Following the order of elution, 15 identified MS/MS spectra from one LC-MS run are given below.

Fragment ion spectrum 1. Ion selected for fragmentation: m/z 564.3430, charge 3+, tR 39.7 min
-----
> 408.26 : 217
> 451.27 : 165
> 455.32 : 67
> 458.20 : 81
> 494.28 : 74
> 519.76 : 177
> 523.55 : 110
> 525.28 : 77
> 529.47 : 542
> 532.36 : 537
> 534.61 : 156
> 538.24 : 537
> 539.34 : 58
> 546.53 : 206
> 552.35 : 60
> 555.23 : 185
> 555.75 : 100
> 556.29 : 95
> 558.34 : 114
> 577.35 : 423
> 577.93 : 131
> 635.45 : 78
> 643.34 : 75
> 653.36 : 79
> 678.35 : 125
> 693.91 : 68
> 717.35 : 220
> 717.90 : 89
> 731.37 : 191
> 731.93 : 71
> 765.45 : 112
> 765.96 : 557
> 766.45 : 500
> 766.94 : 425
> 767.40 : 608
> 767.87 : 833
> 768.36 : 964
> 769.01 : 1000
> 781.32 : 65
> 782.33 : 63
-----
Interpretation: [TMTpro]-TK[TMTpro]AEDSK[TMTpro]
Confidence: 90%
PTMs: a TMTpro tag on the N-terminus, a TMTpro tag on K2 and a TMTpro tag on K7; Share of listed intensity explained: 17%; Source protein: Ribosome-recycling factor (frr, A0A291QH91); Location: 119-125
Peak labels: {"y1": 451.27, "b3(2+)": 455.32, "b4(2+)": 519.76, "y2": 538.24, "y2 isotope": 539.34, "p-H2O(3+)": 558.34, "b5(2+)": 577.35, "y3-H2O": 635.45, "y6(2+)": 643.34, "y3": 653.36}

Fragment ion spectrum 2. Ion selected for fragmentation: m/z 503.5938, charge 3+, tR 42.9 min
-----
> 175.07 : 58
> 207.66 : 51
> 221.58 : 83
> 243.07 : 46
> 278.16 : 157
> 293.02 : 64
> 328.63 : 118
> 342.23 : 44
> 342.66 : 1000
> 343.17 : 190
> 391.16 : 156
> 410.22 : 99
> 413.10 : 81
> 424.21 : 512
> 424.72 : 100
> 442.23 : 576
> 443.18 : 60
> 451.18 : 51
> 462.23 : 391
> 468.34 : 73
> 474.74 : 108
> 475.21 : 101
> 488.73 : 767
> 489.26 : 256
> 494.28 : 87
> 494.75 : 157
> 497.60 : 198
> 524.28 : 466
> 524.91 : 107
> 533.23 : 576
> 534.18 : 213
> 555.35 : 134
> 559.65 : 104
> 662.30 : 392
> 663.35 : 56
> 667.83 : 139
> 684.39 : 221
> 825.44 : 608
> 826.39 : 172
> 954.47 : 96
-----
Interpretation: [TMTpro]-HLEYEAATDR
Confidence: 99%
PTMs: a TMTpro tag on the N-terminus; Share of listed intensity explained: 79%
Peak labels: {"y1": 175.07, "b1(2+)": 221.58, "b2(2+)": 278.16, "b3(2+)": 342.66, "y3": 391.16, "y7(2+)": 413.10, "b4(2+)": 424.21, "b1": 442.23, "b1 isotope": 443.18, "y4": 462.23, "b5(2+)": 488.73, "p-H2O(3+)": 497.60, "b6(2+)": 524.28, "y5": 533.23, "b2": 555.35, "b7(2+)": 559.65, "y6": 662.30, "y6 isotope": 663.35, "b9(2+)": 667.83, "b3": 684.39, "y7": 825.44, "y7 isotope": 826.39, "y8": 954.47}

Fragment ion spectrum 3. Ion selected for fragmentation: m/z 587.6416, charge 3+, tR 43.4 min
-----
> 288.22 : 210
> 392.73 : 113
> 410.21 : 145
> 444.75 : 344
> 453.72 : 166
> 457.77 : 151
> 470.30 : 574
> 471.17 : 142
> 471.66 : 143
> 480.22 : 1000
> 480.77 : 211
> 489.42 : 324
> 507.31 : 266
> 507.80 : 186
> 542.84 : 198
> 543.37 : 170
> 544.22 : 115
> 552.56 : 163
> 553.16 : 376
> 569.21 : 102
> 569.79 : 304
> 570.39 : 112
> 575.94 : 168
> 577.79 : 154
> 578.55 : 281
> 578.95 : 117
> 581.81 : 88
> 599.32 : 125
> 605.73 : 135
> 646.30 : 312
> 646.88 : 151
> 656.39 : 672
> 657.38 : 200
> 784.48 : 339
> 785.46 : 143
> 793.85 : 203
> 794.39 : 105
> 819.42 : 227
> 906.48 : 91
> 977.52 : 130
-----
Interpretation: [TMTpro]-QADAESAQGEPVVR
Confidence: 90%
PTMs: a TMTpro tag on the N-terminus; Share of listed intensity explained: 56%; Source protein: Membrane protein (KY5_5047, A0A291QF51); Location: 178-191
Peak labels: {"y7(2+)": 392.73, "y4": 470.30, "y4 isotope": 471.17, "y9(2+)": 471.66, "b7-H2O(2+)": 480.22, "b7(2+)": 489.42, "b8(2+)": 553.16, "y5": 599.32, "b10(2+)": 646.30, "y6": 656.39, "y6 isotope": 657.38, "y7": 784.48, "y7 isotope": 785.46, "b13(2+)": 793.85, "b5": 819.42, "b6": 906.48, "b7": 977.52}

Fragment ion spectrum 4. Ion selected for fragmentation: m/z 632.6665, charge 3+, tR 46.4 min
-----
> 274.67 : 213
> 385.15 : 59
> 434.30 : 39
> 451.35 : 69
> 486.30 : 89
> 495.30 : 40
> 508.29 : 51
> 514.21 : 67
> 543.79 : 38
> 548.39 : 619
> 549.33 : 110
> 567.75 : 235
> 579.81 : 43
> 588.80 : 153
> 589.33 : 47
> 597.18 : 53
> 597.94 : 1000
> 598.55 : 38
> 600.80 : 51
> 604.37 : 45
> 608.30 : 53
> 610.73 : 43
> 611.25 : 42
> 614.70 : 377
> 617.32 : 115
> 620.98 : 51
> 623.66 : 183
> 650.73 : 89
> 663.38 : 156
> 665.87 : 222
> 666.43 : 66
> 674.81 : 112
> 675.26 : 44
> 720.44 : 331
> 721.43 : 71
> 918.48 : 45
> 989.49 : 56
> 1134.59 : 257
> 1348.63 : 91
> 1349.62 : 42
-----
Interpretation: [TMTpro]-EGAGTPTADEDPK[TMTpro]
Confidence: 99%
PTMs: a TMTpro tag on the N-terminus and a TMTpro tag on K13; Share of listed intensity explained: 49%; Source protein: Putative lipoprotein (KY5_4872, A0A291QDK6); Location: 263-275
Peak labels: {"y2(2+)": 274.67, "b1": 434.30, "y1": 451.35, "b8-H2O(2+)": 486.30, "b8(2+)": 495.30, "b9-H2O(2+)": 543.79, "y2": 548.39, "y2 isotope": 549.33, "y8-H2O(2+)": 579.81, "y8(2+)": 588.80, "b10-H2O(2+)": 608.30, "b10(2+)": 617.32, "y3": 663.38, "b11-H2O(2+)": 665.87, "b11(2+)": 674.81, "b5": 720.44, "b5 isotope": 721.43, "b7": 918.48, "b8": 989.49, "b11": 1348.63, "b11 isotope": 1349.62}

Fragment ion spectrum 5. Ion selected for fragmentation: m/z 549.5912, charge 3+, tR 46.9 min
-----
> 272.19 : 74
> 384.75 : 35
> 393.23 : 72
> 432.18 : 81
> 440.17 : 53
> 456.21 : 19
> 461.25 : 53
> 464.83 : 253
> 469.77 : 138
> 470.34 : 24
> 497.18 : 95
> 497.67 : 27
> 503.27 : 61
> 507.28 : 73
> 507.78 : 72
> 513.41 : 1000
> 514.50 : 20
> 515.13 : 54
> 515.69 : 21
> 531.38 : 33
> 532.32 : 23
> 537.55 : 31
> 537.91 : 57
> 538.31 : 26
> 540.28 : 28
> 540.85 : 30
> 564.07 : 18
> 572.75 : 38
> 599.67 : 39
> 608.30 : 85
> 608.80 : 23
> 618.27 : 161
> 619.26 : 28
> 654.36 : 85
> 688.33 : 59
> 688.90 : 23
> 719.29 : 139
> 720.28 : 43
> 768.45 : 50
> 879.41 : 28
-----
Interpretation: [TMTpro]-TTFNC[Carbamidomethyl]TDAC[Carbamidomethyl]PR
Confidence: 99%
PTMs: a TMTpro tag on the N-terminus, carbamidomethylation on C5 and carbamidomethylation on C9; Share of listed intensity explained: 43%
Peak labels: {"y2": 272.19, "y3": 432.18, "y7(2+)": 440.17, "b5(2+)": 464.83, "y8(2+)": 497.18, "y4": 503.27, "b2": 507.28, "b7(2+)": 572.75, "b8(2+)": 608.30, "y5": 618.27, "y5 isotope": 619.26, "b3": 654.36, "b9(2+)": 688.33, "y6": 719.29, "y6 isotope": 720.28, "b4": 768.45, "y7": 879.41}

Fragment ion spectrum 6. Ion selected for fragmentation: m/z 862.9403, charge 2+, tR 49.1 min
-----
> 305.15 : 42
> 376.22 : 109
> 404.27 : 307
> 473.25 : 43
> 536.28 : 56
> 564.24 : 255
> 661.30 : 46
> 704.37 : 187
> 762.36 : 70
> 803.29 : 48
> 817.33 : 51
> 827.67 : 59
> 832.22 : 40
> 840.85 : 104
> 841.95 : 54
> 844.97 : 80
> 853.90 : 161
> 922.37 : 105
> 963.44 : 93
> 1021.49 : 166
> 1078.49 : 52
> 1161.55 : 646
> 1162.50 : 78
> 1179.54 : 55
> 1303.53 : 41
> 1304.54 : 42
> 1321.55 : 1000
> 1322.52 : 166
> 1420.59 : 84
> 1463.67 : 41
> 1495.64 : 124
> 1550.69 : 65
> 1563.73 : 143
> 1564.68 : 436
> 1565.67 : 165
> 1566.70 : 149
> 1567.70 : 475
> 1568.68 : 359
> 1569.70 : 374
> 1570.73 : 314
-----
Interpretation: [TMTpro]-VC[Carbamidomethyl]PTC[Carbamidomethyl]VGTGQVSR
Confidence: 99%
PTMs: a TMTpro tag on the N-terminus, carbamidomethylation on C2 and carbamidomethylation on C5; Share of listed intensity explained: 56%; Source protein: Chaperone protein DnaJ (dnaJ, A0A291QCA4); Location: 192-204
Peak labels: {"a1": 376.22, "b1": 404.27, "y9-H2O(2+)": 473.25, "a2": 536.28, "b2": 564.24, "b3": 661.30, "y7": 704.37, "b4": 762.36, "y8": 803.29, "p-H2O(2+)": 853.90, "b5": 922.37, "y9": 963.44, "b6": 1021.49, "b7": 1078.49, "y11": 1161.55, "y11 isotope": 1162.50, "b8": 1179.54, "y12-H2O": 1303.53, "y12-NH3": 1304.54, "y12": 1321.55, "y12 isotope": 1322.52, "b11": 1463.67, "b12": 1550.69}

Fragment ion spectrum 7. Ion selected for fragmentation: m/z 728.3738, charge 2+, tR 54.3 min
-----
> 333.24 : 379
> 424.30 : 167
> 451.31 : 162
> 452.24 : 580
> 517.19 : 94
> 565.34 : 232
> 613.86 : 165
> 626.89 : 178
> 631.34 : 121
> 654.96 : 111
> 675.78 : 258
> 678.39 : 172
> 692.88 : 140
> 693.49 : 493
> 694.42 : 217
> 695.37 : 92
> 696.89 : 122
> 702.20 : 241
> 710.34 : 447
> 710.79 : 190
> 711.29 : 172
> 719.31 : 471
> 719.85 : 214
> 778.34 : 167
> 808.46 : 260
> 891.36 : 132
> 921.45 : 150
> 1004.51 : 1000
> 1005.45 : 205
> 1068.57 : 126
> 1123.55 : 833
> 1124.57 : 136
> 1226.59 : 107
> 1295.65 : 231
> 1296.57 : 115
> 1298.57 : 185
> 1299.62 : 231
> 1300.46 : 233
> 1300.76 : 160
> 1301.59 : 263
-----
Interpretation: [TMTpro]-FPESGSVDGTR
Confidence: 90%
PTMs: a TMTpro tag on the N-terminus; Share of listed intensity explained: 43%; Source protein: Chaperone protein DnaK (dnaK, A0A291QK95); Location: 80-90
Peak labels: {"y3": 333.24, "a1": 424.30, "b1": 452.24, "b3": 678.39, "p-H2O(2+)": 719.31, "y8": 778.34, "b6-H2O": 891.36, "y10": 1004.51, "y10 isotope": 1005.45, "b8": 1123.55, "b8 isotope": 1124.57}

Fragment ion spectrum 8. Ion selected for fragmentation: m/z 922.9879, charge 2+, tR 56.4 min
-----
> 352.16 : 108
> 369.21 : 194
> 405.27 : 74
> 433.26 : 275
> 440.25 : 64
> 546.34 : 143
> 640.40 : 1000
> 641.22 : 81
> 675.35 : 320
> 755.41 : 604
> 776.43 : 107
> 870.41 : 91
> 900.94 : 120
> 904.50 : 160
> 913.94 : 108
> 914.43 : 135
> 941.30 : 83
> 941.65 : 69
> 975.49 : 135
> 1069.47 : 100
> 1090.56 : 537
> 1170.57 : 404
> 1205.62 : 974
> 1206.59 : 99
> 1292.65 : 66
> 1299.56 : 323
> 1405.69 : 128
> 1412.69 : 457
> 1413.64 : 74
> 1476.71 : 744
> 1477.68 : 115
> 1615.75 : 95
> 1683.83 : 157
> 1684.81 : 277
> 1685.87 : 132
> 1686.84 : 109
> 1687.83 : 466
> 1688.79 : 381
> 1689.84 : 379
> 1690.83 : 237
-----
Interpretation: [TMTpro]-QLETQADDSLAPPR
Confidence: 99%
PTMs: a TMTpro tag on the N-terminus; Share of listed intensity explained: 75%
Peak labels: {"y3-NH3": 352.16, "y3": 369.21, "a1": 405.27, "b1": 433.26, "y4": 440.25, "b2": 546.34, "y6": 640.40, "y6 isotope": 641.22, "b3": 675.35, "y7": 755.41, "b4": 776.43, "y8": 870.41, "b5": 904.50, "p-H2O(2+)": 913.94, "y9": 941.30, "b6": 975.49, "y10": 1069.47, "b7": 1090.56, "y11": 1170.57, "b8": 1205.62, "b8 isotope": 1206.59, "b9": 1292.65, "y12": 1299.56, "b10": 1405.69, "y13": 1412.69, "y13 isotope": 1413.64, "b11": 1476.71, "b11 isotope": 1477.68}

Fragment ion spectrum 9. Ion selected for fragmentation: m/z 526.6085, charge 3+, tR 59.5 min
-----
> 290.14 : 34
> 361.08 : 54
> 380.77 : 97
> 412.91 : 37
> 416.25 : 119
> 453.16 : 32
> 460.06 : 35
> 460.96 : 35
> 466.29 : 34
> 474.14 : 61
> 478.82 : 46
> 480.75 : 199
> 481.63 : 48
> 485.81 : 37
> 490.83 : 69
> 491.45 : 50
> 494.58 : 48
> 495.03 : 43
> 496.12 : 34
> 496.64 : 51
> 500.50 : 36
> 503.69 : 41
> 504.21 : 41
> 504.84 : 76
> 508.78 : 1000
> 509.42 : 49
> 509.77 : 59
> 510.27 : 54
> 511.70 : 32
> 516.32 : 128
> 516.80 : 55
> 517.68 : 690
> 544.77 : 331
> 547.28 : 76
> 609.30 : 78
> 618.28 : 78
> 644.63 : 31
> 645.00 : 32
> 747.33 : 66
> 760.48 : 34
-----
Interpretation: [TMTpro]-AEAALAEADAADR
Confidence: 90%
PTMs: a TMTpro tag on the N-terminus; Share of listed intensity explained: 21%; Source protein: Asp-tRNAAsn/Glu-tRNAGln amidotransferase A subunit-related amidase (KY5_7472c, A0A291QKZ0); Location: 49-61
Peak labels: {"y2": 290.14, "b5(2+)": 380.77, "b6(2+)": 416.25, "y9(2+)": 466.29, "b7(2+)": 480.75, "b8(2+)": 516.32, "y5": 547.28, "y6": 618.28, "y7": 747.33, "b5": 760.48}

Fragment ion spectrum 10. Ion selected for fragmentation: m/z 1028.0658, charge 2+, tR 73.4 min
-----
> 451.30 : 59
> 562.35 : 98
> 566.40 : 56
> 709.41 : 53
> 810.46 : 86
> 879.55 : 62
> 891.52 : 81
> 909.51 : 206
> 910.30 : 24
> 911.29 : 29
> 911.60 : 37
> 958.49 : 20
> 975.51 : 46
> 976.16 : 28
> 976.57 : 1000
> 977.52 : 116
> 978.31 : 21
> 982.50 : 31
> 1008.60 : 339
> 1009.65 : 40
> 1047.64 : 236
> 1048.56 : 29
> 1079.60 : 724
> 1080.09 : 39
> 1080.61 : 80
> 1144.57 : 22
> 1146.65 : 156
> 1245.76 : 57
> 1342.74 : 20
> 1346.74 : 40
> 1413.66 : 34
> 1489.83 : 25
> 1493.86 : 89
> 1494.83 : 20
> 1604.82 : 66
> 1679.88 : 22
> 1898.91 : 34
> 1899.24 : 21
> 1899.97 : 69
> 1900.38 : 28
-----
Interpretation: [TMTpro]-AADFTVVAPPTDDK[TMTpro]
Confidence: 99%
PTMs: a TMTpro tag on the N-terminus and a TMTpro tag on K14; Share of listed intensity explained: 85%; Source protein: Glycosyl hydrolase (KY5_7052c, A0A291QJS6); Location: 238-251
Peak labels: {"y1": 451.30, "b3": 562.35, "y2": 566.40, "b4": 709.41, "b5": 810.46, "y5": 879.55, "b6-H2O": 891.52, "b6": 909.51, "y6-H2O": 958.49, "y6": 976.57, "y6 isotope": 977.52, "b7": 1008.60, "b7 isotope": 1009.65, "y7": 1047.64, "y7 isotope": 1048.56, "b8": 1079.60, "y8": 1146.65, "y10": 1346.74, "b12": 1489.83, "y11": 1493.86, "y11 isotope": 1494.83, "b13": 1604.82, "y13": 1679.88}

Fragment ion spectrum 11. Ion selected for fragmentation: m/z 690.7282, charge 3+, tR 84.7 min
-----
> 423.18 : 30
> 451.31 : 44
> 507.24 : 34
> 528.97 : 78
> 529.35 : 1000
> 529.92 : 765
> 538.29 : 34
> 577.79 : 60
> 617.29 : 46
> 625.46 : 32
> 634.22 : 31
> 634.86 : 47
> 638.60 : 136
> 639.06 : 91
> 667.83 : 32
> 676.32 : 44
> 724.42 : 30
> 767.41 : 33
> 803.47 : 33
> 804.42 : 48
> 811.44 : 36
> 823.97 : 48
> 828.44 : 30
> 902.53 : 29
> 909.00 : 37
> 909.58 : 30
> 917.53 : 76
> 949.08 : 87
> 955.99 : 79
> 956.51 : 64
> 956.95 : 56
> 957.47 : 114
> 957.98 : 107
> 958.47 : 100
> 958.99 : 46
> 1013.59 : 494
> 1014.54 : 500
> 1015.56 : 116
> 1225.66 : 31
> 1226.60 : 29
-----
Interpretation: [TMTpro]-RPSTVPDPLWTVIER
Confidence: 90%
PTMs: a TMTpro tag on the N-terminus; Share of listed intensity explained: 36%; Source protein: non-specific serine/threonine protein kinase (KY5_3134c, A0A291Q948); Location: 240-254
Peak labels: {"y8(2+)": 507.24, "b7(2+)": 529.35, "b8(2+)": 577.79, "y6": 803.47, "b5-NH3": 828.44, "y8": 1013.59, "y10": 1225.66, "y10 isotope": 1226.60}

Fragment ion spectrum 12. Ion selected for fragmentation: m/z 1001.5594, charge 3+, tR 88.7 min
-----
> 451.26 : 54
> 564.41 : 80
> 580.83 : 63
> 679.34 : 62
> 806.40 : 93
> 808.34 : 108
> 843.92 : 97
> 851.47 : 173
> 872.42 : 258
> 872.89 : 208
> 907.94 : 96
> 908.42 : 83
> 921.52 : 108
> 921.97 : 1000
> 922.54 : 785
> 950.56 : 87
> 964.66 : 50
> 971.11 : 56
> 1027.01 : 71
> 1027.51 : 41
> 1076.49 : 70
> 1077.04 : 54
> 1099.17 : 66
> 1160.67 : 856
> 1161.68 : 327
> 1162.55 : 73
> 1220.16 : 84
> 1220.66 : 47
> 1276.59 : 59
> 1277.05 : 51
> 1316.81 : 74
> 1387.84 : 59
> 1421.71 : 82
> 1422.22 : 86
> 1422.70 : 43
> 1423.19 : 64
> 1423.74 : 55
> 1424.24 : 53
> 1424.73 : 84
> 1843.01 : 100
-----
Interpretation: [TMTpro]-EWADK[TMTpro]FTEAGVPIVGDDIK[TMTpro]
Confidence: 99%
PTMs: a TMTpro tag on the N-terminus, a TMTpro tag on K5 and a TMTpro tag on K19; Share of listed intensity explained: 63%
Peak labels: {"y1": 451.26, "y2": 564.41, "y8(2+)": 580.83, "y3": 679.34, "b4": 806.40, "b8(2+)": 808.34, "b9(2+)": 843.92, "y5": 851.47, "b10(2+)": 872.42, "b11(2+)": 921.97, "y6": 950.56, "b13(2+)": 1027.01, "b14(2+)": 1076.49, "y15(2+)": 1099.17, "y8": 1160.67, "y8 isotope": 1161.68, "b17(2+)": 1220.16, "y10": 1316.81, "y11": 1387.84, "b11": 1843.01}

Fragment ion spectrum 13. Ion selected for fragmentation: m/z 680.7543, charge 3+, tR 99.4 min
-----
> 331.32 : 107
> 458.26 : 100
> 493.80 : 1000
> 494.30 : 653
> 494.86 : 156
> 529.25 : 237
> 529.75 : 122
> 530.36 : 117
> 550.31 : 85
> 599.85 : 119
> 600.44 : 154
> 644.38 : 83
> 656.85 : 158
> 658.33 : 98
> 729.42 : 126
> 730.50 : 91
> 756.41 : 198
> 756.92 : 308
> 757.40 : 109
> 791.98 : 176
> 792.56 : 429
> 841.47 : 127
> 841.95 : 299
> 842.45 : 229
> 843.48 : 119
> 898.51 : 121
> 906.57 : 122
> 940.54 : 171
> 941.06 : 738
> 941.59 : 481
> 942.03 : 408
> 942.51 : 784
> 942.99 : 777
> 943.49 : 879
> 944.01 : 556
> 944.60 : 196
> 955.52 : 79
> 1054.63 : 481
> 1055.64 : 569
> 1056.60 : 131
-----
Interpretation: [TMTpro]-VTRPLDLVLAEAVLAR
Confidence: 99%
PTMs: a TMTpro tag on the N-terminus; Share of listed intensity explained: 36%; Source protein: 2-C-methyl-D-erythritol 4-phosphate cytidylyltransferase (ispD, A0ABY3WTG7); Location: 223-238
Peak labels: {"b3(2+)": 331.32, "y4": 458.26, "b6(2+)": 493.80, "y5": 529.25, "b7(2+)": 550.31, "b8(2+)": 599.85, "b3-NH3": 644.38, "b9(2+)": 656.85, "y6": 658.33, "y7": 729.42, "b11(2+)": 756.92, "b12(2+)": 791.98, "b13(2+)": 841.95, "y8": 842.45, "y8 isotope": 843.48, "b14(2+)": 898.51, "y9": 941.59, "y10": 1054.63}

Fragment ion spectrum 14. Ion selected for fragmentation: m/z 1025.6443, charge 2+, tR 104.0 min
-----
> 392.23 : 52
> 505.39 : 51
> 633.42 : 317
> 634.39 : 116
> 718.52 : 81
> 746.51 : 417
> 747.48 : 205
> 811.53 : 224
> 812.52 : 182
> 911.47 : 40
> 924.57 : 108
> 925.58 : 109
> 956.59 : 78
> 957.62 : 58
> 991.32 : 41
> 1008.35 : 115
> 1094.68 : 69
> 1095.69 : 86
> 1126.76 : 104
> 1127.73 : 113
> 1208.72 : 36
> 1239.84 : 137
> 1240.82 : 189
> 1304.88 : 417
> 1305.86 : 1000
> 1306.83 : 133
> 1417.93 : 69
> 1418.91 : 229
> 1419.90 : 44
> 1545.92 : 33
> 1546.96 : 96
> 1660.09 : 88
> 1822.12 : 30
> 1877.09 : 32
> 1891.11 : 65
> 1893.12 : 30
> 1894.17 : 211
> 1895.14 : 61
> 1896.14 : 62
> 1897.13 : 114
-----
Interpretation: [TMTpro]-SLQLPIAVLPAAGILNR
Confidence: 90%
PTMs: a TMTpro tag on the N-terminus; Share of listed intensity explained: 45%; Source protein: PTS system, N-acetylglucosamine-specific IIB component / PTS system, N-acetylglucosamine-specific IIC component (KY5_3043, A0A291Q8L9); Location: 27-43
Peak labels: {"b1": 392.23, "b2": 505.39, "b3": 633.42, "b3 isotope": 634.39, "a4": 718.52, "b4": 746.51, "b4 isotope": 747.48, "y8": 811.53, "y9": 924.57, "b6": 956.59, "b6 isotope": 957.62, "y11": 1094.68, "b8": 1126.76, "b9": 1239.84, "y13": 1304.88, "y14": 1417.93, "y15": 1545.92}

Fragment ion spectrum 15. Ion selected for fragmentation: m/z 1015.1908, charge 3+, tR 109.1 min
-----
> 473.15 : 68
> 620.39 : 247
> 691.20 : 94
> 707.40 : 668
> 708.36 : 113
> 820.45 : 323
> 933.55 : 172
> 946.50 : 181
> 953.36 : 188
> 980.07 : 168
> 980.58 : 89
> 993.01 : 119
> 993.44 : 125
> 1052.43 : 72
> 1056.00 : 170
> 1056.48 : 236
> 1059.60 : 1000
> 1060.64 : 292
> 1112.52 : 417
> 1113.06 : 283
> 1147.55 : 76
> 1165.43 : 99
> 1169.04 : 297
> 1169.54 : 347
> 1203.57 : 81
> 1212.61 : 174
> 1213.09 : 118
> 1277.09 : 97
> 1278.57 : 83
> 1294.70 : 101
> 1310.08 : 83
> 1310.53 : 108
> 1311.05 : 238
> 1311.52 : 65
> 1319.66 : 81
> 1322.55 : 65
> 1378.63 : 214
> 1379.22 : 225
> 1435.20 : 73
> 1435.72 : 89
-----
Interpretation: [TMTpro]-VGDLQELPYEDGEFDVLLSFNALR
Confidence: 90%
PTMs: a TMTpro tag on the N-terminus; Share of listed intensity explained: 65%; Source protein: Methyltransferase (KY5_6657, A0A291QJQ8); Location: 91-114
Peak labels: {"y4": 473.15, "y5": 620.39, "y6": 707.40, "y6 isotope": 708.36, "y7": 820.45, "y8": 933.55, "b6": 946.50, "y17(2+)": 993.44, "b16(2+)": 1056.48, "b7": 1059.60, "b7 isotope": 1060.64, "b17(2+)": 1112.52, "y10": 1147.55, "b18(2+) or y20-H2O(2+)": 1169.04, "b19-H2O(2+)": 1203.57, "b19(2+)": 1212.61, "b20-H2O(2+)": 1277.09, "y11": 1294.70, "b9": 1319.66, "b22(2+)": 1378.63, "b23(2+)": 1435.72}

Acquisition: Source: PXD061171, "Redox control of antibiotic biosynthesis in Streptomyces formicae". Taxonomy: Streptomyces formicae. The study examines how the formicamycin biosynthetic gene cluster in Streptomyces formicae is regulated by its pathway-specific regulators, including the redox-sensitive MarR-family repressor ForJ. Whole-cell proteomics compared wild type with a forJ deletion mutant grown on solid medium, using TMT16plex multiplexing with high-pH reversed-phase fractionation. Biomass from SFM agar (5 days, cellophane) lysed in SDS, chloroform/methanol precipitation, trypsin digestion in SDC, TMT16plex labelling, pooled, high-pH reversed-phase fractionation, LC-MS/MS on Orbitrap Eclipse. Protease: trypsin. Instrument: Orbitrap Eclipse; fragmentation: CID. Fragment m/z values are accurate only to about 0.5.